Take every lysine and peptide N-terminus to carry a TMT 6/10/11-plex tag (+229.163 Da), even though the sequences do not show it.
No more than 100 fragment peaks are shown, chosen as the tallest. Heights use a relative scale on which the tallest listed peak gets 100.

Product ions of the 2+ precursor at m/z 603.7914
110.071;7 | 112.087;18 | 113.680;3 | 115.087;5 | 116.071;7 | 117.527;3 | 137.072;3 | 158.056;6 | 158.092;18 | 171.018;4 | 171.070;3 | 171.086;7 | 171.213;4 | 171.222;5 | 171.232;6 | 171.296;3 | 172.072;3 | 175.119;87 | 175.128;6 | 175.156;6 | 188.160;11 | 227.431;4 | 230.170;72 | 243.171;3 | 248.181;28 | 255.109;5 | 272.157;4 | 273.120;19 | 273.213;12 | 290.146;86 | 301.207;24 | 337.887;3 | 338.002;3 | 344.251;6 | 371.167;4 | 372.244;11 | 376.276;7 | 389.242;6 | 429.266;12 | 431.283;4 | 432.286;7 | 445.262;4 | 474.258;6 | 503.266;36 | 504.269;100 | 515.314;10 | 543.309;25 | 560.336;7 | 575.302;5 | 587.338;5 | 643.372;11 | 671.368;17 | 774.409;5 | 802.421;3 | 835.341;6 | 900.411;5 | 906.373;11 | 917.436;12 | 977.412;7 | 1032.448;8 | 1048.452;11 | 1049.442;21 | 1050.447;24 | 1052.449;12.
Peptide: AAGNQMN[Deamidated]DR (prob. 0.99)
Molecular formula: C44[13C]4H80N15[15N]O18S | Theoretical neutral mass: 1205.5662 Da | Precursor mass error: +1.7 ppm | Explained intensity: 53% | Cleavages seen: 7 of 8 | Source protein: Transport and Golgi organization protein 1 homolog (MIA3, Q5JRA6) | Location: 562-570 | Measured neutral mass: 1205.568 Da
Matched peaks:
112.09  imm(R-NH3)
158.09  y1-NH3
172.07  internal GN
175.12  y1
230.17  tag ion
273.12  y2-NH3
273.21  a1
290.15  y2
301.21  b1
344.25  a2
371.17  internal AGNQ
372.24  b2
429.27  b3
515.31  a4
543.31  b4
643.37  a5
671.37  b5
835.34  y7
900.41  b7-NH3
906.37  y8
917.44  b7

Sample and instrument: Organism(s): Homo sapiens. Sample conditions: strain: HUDEP2; material: cells; mixed conditions: wild type and HBB knockout. The proteins had been digested by trypsin. Acquisition details: instrument LTQ Orbitrap, fragmentation HCD.